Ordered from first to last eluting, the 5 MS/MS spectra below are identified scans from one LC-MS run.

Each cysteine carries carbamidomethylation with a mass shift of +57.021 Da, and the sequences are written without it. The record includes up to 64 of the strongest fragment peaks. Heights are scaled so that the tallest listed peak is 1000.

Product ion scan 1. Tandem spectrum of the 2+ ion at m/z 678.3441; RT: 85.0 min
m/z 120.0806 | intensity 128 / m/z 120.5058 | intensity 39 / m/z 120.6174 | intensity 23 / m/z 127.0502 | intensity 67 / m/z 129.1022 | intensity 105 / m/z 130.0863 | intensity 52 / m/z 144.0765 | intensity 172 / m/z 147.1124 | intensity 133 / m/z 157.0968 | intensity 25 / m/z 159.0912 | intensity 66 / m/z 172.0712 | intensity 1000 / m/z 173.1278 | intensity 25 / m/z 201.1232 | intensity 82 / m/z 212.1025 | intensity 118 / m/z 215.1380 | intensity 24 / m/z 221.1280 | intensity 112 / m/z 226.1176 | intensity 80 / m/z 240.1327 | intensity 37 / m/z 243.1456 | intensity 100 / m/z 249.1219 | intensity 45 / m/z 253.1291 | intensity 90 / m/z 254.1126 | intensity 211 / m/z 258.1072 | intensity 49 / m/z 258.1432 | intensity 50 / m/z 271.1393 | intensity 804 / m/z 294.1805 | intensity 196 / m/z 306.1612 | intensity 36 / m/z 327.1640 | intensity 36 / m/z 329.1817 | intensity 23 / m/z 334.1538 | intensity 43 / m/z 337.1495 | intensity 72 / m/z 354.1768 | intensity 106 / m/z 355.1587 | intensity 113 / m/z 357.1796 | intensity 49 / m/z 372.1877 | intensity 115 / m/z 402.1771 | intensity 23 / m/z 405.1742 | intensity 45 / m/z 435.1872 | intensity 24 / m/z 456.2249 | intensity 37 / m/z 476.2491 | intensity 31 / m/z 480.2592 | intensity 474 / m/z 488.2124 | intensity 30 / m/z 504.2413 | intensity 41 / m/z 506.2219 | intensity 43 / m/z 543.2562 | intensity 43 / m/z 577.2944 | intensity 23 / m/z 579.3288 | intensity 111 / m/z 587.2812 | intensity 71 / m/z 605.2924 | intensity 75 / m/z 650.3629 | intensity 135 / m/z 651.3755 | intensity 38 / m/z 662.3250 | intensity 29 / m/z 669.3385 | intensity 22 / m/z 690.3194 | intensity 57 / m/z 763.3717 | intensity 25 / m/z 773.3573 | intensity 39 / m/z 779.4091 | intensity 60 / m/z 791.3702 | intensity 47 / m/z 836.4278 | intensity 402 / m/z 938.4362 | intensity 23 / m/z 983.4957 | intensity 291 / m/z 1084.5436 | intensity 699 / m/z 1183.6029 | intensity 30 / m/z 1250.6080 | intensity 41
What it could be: {"NGVTFGEAVWFK at M+1": "firm"}
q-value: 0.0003; Order taken from the database: N1-G2
Peak assignments:
| m/z | ion |
|---|---|
| 147.11 | y1 |
| 294.18 | y2 |
| 480.26 | y3 |
| 579.33 | y4 |
| 650.36 | y5 |
| 779.41 | y6 |
| 836.43 | y7 |
| 983.50 | y8 |
| 1084.54 | y9 |
| 1183.60 | y10 |
| 172.07 | b2 |
| 271.14 | b3 |
| 372.19 | b4 |
| 129.10 | y1-H2O |
| 130.09 | y1-NH3 |
| 253.13 | b3-H2O |
| 254.11 | b3-NH3 |
| 354.18 | b4-H2O |
| 355.16 | b4-NH3 |
| 144.08 | a2 |
| 243.15 | a3 |
| 157.10 | internal-GV |
| 173.13 | internal-VT-CO |
| 201.12 | internal-VT |
| 221.13 | internal-TF-CO |
| 240.13 | internal-GVT-H2O |
| 249.12 | internal-TF |
| 258.11 | internal-GEA |
| 258.14 | internal-GVT |
| 306.16 | internal-WF-CO |
| 334.15 | internal-WF |
| 405.17 | internal-FGEA |
| 435.19 | internal-TFGE |
| 120.08 | F immonium |
| 159.09 | W immonium |

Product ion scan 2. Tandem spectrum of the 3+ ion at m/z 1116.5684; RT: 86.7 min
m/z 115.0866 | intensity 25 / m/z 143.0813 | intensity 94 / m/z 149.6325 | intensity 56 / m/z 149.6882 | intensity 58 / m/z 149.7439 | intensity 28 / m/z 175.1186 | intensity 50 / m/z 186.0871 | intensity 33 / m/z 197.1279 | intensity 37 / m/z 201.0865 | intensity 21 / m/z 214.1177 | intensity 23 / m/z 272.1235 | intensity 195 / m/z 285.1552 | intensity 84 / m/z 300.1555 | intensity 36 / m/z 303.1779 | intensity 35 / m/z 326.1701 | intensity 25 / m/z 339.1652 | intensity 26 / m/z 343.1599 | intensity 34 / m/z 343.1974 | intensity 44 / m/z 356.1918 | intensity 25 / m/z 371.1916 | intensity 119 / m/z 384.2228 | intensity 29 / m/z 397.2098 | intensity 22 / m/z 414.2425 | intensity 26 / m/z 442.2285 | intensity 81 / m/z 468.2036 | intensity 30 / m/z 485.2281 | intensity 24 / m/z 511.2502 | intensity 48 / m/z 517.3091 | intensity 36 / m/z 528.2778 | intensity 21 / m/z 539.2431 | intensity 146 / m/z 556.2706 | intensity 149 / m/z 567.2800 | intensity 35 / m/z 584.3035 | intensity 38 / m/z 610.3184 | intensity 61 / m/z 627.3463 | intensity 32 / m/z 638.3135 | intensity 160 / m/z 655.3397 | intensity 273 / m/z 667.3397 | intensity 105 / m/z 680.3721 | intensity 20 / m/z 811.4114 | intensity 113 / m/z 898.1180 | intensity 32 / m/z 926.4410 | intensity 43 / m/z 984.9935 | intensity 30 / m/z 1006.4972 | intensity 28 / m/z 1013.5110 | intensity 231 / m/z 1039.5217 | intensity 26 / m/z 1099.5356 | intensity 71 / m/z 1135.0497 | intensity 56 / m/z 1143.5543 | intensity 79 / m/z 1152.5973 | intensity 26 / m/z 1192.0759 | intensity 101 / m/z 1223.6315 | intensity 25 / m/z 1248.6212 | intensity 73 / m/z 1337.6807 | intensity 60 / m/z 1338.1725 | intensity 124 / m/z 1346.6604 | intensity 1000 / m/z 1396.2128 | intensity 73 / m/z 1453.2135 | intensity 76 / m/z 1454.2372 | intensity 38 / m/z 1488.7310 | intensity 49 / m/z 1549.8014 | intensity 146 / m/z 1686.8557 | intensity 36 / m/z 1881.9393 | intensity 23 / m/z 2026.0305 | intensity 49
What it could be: {"AAEVANVPVINAGDGPGQHPTQALLDMYTIQR at M+1": "firm"}
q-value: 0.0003; Order taken from the database: P8-V9, G13-D14, P16-Q18, P20-Q22, T29-I30
Peak assignments:
| m/z | ion |
|---|---|
| 175.12 | y1 |
| 303.18 | y2 |
| 517.31 | y4 |
| 680.37 | y5 |
| 811.41 | y6 |
| 926.44 | y7 |
| 1039.52 | y8 |
| 1152.60 | y9 |
| 1223.63 | y10 |
| 1549.80 | y13 |
| 1686.86 | y14 |
| 984.99 | y17++ |
| 2026.03 | y18 |
| 1013.51 | y18++ |
| 1099.54 | y20++ |
| 1135.05 | y21++ |
| 1192.08 | y22++ |
| 1248.62 | y23++ |
| 1396.21 | y26++ |
| 143.08 | b2 |
| 272.12 | b3 |
| 371.19 | b4 |
| 442.23 | b5 |
| 556.27 | b6 |
| 655.34 | b7 |
| 1337.68 | y25-H2O++ |
| 1338.17 | y25-NH3++ |
| 539.24 | b6-NH3 |
| 638.31 | b7-NH3 |
| 115.09 | a2 |
| 343.20 | a4 |
| 528.28 | a6 |
| 627.35 | a7 |
| 186.09 | internal-AN |
| 197.13 | internal-VP |
| 201.09 | internal-AE |
| 214.12 | internal-NV |
| 285.16 | internal-VAN |
| 300.16 | internal-AEV |
| 356.19 | internal-INAG |
| 384.22 | internal-VANV |

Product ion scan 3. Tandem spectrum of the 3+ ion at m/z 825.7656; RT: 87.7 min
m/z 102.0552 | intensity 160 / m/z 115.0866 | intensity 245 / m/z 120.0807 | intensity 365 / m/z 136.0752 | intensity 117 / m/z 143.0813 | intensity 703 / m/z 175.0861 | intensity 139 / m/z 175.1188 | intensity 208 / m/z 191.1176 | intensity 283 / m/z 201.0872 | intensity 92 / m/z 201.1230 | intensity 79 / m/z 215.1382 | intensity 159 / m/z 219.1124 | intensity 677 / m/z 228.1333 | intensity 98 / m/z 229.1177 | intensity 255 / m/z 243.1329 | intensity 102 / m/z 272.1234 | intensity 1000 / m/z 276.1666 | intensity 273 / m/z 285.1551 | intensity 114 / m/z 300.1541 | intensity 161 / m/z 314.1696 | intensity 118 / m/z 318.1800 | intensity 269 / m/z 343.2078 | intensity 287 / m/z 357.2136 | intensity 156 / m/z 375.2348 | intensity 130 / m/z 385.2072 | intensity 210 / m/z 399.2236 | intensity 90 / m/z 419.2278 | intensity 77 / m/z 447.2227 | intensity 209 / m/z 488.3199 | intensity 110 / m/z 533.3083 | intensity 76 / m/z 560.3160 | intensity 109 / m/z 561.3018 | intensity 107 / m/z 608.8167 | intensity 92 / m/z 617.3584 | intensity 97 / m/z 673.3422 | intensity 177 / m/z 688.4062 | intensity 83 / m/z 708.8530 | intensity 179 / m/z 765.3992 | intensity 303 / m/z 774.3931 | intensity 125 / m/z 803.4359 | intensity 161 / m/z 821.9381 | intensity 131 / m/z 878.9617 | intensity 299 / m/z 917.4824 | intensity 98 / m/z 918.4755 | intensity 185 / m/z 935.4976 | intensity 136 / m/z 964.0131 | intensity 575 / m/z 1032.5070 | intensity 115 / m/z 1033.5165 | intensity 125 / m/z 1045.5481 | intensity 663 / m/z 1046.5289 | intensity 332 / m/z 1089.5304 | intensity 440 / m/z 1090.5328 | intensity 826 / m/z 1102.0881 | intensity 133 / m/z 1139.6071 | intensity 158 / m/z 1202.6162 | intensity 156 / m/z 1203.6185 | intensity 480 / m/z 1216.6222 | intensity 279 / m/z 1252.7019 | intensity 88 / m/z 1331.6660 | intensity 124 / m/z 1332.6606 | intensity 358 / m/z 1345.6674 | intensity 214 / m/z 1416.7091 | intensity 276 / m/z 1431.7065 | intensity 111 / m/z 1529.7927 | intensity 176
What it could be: {"AAEIYGLNILAEGIQDDKANVTR at M+1": "firm"}
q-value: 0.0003; Order taken from the database: G13-I14, Q15-D16, A19-N20
Peak assignments:
| m/z | ion |
|---|---|
| 175.12 | y1 |
| 276.17 | y2 |
| 375.23 | y3 |
| 560.32 | y5 |
| 688.41 | y6 |
| 803.44 | y7 |
| 1046.53 | y9 |
| 1216.62 | y11 |
| 608.82 | y11++ |
| 1345.67 | y12 |
| 673.34 | y12++ |
| 1416.71 | y13 |
| 708.85 | y13++ |
| 1529.79 | y14 |
| 765.40 | y14++ |
| 821.94 | y15++ |
| 878.96 | y16++ |
| 935.50 | y17++ |
| 964.01 | y18++ |
| 1045.55 | y19++ |
| 1102.09 | y20++ |
| 143.08 | b2 |
| 272.12 | b3 |
| 385.21 | b4 |
| 115.09 | a2 |
| 357.21 | a4 |
| 201.09 | internal-AE |
| 201.12 | internal-VT |
| 215.14 | internal-EI-CO |
| 228.13 | internal-LN |
| 243.13 | internal-EI |
| 285.16 | internal-GLN |
| 300.15 | internal-EGI |
| 314.17 | internal-AEI |
| 102.06 | E immonium |
| 136.08 | Y immonium |

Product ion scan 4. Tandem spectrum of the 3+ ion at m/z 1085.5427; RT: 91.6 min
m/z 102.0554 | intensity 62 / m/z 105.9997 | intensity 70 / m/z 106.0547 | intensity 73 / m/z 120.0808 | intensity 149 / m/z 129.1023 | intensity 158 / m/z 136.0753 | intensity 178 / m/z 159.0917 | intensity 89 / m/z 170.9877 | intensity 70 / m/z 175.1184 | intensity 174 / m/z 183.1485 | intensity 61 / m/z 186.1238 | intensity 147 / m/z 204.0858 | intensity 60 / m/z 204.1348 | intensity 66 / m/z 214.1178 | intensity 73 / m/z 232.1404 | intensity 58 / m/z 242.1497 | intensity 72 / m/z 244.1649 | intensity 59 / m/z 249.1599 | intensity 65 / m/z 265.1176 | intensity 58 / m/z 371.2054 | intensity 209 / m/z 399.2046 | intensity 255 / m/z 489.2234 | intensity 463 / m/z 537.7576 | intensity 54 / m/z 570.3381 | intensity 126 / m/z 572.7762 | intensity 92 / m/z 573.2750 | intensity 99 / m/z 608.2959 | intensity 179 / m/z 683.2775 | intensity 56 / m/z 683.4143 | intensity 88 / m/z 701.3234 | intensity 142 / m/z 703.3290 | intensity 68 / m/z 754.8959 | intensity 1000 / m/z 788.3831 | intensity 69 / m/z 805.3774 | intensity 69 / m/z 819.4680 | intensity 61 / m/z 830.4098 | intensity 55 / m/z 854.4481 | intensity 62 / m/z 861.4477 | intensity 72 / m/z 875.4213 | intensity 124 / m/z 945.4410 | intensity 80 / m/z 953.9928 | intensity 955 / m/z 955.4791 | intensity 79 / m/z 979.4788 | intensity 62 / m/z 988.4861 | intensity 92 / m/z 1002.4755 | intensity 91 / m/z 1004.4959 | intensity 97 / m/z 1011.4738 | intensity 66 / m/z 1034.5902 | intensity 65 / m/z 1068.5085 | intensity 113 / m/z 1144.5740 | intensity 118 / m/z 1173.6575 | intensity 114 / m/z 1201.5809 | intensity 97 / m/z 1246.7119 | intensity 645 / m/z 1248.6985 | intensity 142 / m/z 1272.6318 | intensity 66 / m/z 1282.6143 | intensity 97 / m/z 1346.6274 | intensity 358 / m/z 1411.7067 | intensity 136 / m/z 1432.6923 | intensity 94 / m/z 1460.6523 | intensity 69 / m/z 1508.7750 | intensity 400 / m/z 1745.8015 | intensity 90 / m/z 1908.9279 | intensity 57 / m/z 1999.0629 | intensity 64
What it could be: {"DKPM(+15.99)GGVPFQAAMPPGFPPLGPADQYPQLGR at M+2": "good"}
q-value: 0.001; Order taken from the database: D1-V7, P8-F9, Q10-A11, P14-F17, P19-L20, P22-D24, Q25-Y26, P27-L29
Peak assignments:
| m/z | ion |
|---|---|
| 175.12 | y1 |
| 232.14 | y2 |
| 570.34 | y5 |
| 861.45 | y7 |
| 1144.57 | y10 |
| 1201.58 | y11 |
| 1411.71 | y13 |
| 1508.78 | y14 |
| 754.90 | y14++ |
| 953.99 | y18++ |
| 701.32 | b7 |
| 945.44 | b9 |
| 572.78 | b11++ |
| 608.30 | b12++ |
| 1346.63 | b13 |
| 214.12 | internal-GGV |
| 242.15 | internal-QL |
| 399.20 | internal-PPGF |
| 120.08 | F immonium |
| 136.08 | Y immonium |
| 573.28 | b11++ 13C |

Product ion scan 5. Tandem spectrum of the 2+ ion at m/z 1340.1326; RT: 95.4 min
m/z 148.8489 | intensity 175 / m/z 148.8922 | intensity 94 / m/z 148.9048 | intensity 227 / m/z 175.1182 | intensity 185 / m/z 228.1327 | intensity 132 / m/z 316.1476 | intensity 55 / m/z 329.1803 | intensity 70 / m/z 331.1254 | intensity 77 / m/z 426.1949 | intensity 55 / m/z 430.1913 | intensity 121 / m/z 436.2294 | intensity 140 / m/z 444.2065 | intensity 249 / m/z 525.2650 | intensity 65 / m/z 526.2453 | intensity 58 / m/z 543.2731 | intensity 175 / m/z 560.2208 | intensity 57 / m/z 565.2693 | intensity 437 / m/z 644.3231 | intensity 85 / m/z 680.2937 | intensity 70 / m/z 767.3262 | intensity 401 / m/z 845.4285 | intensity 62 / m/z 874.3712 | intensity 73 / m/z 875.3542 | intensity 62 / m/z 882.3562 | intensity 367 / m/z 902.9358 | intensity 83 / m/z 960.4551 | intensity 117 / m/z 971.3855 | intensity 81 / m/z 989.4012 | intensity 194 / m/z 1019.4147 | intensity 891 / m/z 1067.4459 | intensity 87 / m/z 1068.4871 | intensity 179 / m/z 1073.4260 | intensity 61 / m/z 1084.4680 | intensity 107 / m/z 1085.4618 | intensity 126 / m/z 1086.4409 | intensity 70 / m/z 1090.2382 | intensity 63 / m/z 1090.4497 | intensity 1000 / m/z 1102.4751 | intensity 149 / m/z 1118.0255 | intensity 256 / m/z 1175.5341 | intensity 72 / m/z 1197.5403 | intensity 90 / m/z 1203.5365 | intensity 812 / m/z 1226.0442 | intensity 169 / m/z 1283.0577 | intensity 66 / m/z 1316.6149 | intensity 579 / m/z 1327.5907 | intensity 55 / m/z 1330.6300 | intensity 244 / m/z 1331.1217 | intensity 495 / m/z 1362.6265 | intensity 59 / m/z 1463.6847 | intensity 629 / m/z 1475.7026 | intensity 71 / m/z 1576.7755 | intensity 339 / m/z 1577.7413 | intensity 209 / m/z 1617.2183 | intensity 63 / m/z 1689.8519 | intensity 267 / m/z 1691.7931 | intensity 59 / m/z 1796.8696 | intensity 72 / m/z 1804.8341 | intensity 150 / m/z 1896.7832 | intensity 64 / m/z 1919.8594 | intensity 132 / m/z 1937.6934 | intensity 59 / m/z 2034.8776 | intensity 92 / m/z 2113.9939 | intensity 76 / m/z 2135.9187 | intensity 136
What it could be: {"LNTDVTDDDLLFLLAHDSDEFNR at M+1": "firm"}
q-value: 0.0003; Order taken from the database: L1-N2, F21-N22
Peak assignments:
| m/z | ion |
|---|---|
| 175.12 | y1 |
| 436.23 | y3 |
| 565.27 | y4 |
| 680.29 | y5 |
| 767.33 | y6 |
| 882.36 | y7 |
| 1019.41 | y8 |
| 1090.45 | y9 |
| 1203.54 | y10 |
| 1316.61 | y11 |
| 1463.68 | y12 |
| 1576.78 | y13 |
| 1689.85 | y14 |
| 845.43 | y14++ |
| 902.94 | y15++ |
| 960.46 | y16++ |
| 1068.49 | y18++ |
| 1118.03 | y19++ |
| 1175.53 | y20++ |
| 1226.04 | y21++ |
| 228.13 | b2 |
| 329.18 | b3 |
| 444.21 | b4 |
| 543.27 | b5 |
| 644.32 | b6 |
| 874.37 | b8 |
| 989.40 | b9 |
| 1102.48 | b10 |
| 1362.63 | b12 |
| 1475.70 | b13 |
| 1796.87 | b16 |
| 2113.99 | b19 |
| 1073.43 | y9-NH3 |
| 426.19 | b4-H2O |
| 525.27 | b5-H2O |
| 526.25 | b5-NH3 |
| 971.39 | b9-H2O |
| 1084.47 | b10-H2O |
| 1085.46 | b10-NH3 |
| 1197.54 | b11-H2O |
| 1330.63 | prec-H2O++ |
| 1331.12 | prec-NH3++ |
| 316.15 | internal-TDV |
| 331.13 | internal-NTD |
| 430.19 | internal-NTDV |

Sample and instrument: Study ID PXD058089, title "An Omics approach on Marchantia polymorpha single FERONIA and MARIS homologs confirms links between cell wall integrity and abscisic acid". Sample source (organism): Marchantia polymorpha. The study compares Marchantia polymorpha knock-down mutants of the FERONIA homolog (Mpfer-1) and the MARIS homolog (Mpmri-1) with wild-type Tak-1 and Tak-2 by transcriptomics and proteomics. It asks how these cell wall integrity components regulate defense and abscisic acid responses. Conditions of this sample: run type: fraction series; material: thallus with rhizoids; pooled conditions: Tak-1, Tak-2, Mpfer-1, Mpmri-1; extract: strong cation exchange fractionation; fraction: SCX fraction 8. The enzyme used for digestion was trypsin. The fragmentation method was HCD, and the measurements were made on Q Exactive Plus.